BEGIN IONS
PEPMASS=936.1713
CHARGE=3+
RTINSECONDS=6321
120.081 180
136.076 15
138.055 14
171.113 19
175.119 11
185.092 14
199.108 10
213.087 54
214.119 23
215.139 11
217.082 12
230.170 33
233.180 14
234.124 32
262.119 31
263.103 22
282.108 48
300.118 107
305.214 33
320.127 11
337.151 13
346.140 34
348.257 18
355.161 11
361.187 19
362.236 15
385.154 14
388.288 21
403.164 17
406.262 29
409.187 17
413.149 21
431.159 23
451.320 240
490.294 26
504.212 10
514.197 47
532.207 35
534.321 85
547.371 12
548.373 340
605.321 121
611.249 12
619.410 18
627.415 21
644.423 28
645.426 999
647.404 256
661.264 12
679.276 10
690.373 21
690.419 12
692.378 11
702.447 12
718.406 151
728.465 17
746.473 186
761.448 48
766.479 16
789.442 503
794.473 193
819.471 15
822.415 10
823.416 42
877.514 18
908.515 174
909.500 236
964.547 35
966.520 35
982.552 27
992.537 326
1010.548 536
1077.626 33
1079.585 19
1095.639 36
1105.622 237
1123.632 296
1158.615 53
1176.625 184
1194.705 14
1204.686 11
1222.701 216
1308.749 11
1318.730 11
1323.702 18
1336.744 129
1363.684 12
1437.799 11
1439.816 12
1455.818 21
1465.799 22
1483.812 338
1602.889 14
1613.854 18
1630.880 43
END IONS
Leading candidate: [+304.2071]-TQLFDTLVNFFPDSMTPPK[+304.2071]
Confidence: 99%
Molecular formula: C118[13C]14H202N24[15N]4O36S
Error: +0.4 ppm
Backbone bonds with an ion: 17 of 18
Source protein: Muskelin (Mkln1, Q99PV3)
Location: 708-726
Species: Rattus norvegicus
Precursor neutral mass: 2805.492 Da
Stretches of unproven order: P12-D13
Fragment assignments: 451.320 is y1, 548.373 is y2, 645.426 is y3, 746.473 is y4, 877.514 is y5, 964.547 is y6, 1176.625 is y8, 1323.702 is y9, 406.262 is b1, 534.321 is b2, 647.404 is b3, 794.473 is b4, 909.500 is b5, 1010.548 is b6, 1123.632 is b7, 1222.701 is b8, 1336.744 is b9, 1483.812 is b10, 1630.880 is b11, 627.415 is y3-H2O, 728.465 is y4-H2O, 1158.615 is y8-H2O, 992.537 is b6-H2O, 1105.622 is b7-H2O, 1204.686 is b8-H2O, 1318.730 is b9-H2O, 1465.799 is b10-H2O, 1613.854 is b11-NH3, 619.410 is a3, 766.479 is a4, 982.552 is a6, 1095.639 is a7, 1194.705 is a8, 1308.749 is a9, 1455.818 is a10, 1602.889 is a11, 171.113 is internal TP-CO, 185.092 is internal PD-CO, 199.108 is internal TP, 213.087 is internal PD, 214.119 is internal VN, 215.139 is internal TL, 217.082 is internal DT, 234.124 is internal NF-CO, 262.119 is internal NF, 263.103 is internal FD, 282.108 is internal PDS-H2O, 300.118 is internal PDS, 320.127 is internal SMT, 361.187 is internal VNF, 409.187 is internal NFF, 431.159 is internal PDSM, 532.207 is internal PDSMT, 120.081 is immonium F, 305.214 is intact tag

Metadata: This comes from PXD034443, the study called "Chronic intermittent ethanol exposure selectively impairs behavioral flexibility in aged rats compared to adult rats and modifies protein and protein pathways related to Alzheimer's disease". Taxonomy: Rattus norvegicus. Conditions of this sample: material: hippocampus; time: young adult (8 weeks old at start); tmt mix: ethanol gavage and water gavage rats; fraction: 20. The protease used was trypsin. Spectra from Q Exactive HF.